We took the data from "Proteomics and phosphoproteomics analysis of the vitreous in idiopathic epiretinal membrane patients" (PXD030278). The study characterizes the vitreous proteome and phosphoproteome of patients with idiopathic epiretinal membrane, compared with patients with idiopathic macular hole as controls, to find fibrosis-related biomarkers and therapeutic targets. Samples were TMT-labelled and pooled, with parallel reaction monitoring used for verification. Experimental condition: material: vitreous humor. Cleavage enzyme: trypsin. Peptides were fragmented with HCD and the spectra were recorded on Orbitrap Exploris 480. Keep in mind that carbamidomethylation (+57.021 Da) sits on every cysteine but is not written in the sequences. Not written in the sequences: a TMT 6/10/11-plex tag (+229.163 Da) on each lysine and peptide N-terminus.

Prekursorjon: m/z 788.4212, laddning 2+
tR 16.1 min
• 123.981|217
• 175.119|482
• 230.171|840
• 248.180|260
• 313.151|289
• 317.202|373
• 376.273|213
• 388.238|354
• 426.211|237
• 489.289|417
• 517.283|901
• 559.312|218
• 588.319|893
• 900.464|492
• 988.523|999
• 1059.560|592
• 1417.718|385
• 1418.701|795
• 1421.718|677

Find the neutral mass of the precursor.
The value is 1574.828 Da, the product of (m/z − 1.00728) and 2.

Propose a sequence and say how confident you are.
SAEAPQSPAVYAR, 0.99

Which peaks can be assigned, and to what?
175.119 is y1, 230.171 is cleaved tag, 313.151 is int(PQS), 317.202 is b1, 388.238 is b2, 489.289 is a3, 517.283 is b3, 588.319 is b4, 900.464 is b7, 988.523 is y9, 1059.560 is y10